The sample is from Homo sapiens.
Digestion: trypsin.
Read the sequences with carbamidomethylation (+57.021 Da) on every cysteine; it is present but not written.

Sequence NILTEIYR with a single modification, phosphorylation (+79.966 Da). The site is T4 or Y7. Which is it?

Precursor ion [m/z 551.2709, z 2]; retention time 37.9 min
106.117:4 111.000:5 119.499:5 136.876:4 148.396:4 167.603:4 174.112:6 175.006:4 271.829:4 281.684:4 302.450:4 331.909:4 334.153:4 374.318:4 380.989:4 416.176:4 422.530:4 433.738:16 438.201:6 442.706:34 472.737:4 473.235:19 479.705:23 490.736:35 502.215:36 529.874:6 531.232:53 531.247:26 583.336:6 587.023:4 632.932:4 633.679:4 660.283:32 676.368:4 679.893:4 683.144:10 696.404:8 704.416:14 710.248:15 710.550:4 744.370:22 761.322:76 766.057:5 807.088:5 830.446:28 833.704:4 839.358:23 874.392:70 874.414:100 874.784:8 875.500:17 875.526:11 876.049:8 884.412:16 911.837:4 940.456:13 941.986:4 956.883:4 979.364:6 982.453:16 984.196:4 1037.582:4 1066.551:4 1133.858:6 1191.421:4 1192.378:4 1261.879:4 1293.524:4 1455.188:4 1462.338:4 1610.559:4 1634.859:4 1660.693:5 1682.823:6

The position is Y7, as in NILTEIY[Phospho]R. What is seen for y3 at 531.232 and y4 at 660.283 fits Y7 and does not fit T4.

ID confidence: 95%
Assignments:
y3 531.232
y4 660.283
y5 761.322
y6 874.414